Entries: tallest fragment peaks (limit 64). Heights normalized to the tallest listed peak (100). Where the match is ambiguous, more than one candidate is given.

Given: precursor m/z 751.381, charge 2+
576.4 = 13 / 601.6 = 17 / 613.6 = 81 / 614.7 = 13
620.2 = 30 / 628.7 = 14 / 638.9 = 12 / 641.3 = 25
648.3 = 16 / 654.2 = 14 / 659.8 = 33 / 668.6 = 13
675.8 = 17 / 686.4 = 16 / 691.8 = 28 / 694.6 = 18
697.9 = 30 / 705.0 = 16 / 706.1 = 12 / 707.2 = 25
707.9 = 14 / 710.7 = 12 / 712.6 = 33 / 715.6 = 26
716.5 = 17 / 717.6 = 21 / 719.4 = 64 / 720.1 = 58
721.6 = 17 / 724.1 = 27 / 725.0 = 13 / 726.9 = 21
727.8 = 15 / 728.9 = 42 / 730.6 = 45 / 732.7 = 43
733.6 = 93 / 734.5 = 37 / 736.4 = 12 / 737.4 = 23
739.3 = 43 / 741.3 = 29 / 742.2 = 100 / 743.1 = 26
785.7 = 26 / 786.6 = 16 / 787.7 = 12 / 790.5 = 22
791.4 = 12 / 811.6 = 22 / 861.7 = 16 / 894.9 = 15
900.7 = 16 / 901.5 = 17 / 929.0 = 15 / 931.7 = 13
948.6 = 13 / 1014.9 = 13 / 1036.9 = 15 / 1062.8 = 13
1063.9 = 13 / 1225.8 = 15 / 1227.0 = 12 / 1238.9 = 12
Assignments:
613.6  y11²⁺
641.3  y5
712.6  y6
742.2  precursor-H2O²⁺
790.5  b7
791.4  b7 isotope
811.6  y7
861.7  b8
948.6  y8
1062.8  y10
1225.8  y11
First choice: YIYGGHVAAYM[Oxidation]LK
Confidence: highly likely, 95%
Alternative assignments: none
Mods: oxidation on M11
Theoretical neutral mass: 1500.7435 Da
Intensity explained: 22%
Bond coverage: 6 of 12
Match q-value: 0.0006
Precursor neutral mass: 1500.747 Da
Residues the ladder does not order: Y1-I2, A9-K13

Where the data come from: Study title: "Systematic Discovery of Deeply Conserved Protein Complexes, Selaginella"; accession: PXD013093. Species sampled: Selaginella moellendorffii. Sample conditions: run type: fraction series; material: green tissue; extract: native protein extract, size exclusion chromatography; fraction: SEC fraction 06. The protein sample was treated with trypsin for digestion. Instrument: Orbitrap Fusion Lumos. Fragment m/z values are accurate only to about 0.5.